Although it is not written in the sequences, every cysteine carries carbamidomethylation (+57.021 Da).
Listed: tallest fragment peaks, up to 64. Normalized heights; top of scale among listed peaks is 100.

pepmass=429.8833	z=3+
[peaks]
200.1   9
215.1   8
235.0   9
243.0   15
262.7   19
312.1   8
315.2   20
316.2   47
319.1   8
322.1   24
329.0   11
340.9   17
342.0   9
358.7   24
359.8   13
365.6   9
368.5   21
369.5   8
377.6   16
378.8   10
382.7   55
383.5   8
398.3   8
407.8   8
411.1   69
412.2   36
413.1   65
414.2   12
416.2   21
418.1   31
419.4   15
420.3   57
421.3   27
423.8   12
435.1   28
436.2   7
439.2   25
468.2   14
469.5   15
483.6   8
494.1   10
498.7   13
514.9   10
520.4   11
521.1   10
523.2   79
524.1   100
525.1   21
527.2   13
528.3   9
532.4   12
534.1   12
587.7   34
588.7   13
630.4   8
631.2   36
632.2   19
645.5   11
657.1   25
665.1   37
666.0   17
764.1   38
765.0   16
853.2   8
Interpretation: HPWEDVLYTK
Estimated probability: 99%
Other candidates: none in contention
PTMs: none
Chemical formula: C61H86N14O17
Theoretical neutral mass: 1286.6295 Da
Explained peaks: y4 at 524.1, y3 at 411.1, b6++ at 382.7, b6 at 764.1, b5 at 665.1, b7++ at 439.2, y4 M+1 at 525.1, y4++ at 262.7, b5 M+1 at 666.0, b6 M+1 at 765.0, y8++ at 527.2, prec-H2O+++ at 423.8, b2 at 235.0, y5++ at 312.1

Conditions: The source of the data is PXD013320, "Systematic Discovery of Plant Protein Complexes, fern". Source organism: Ceratopteris richardii. Recorded for this sample: run type: fraction series; material: frond extract; extract: native extract, size exclusion chromatography. Proteins were proteolysed with trypsin. Instrument of acquisition: Orbitrap Fusion. The fragment scans are low resolution (about ±0.5 m/z).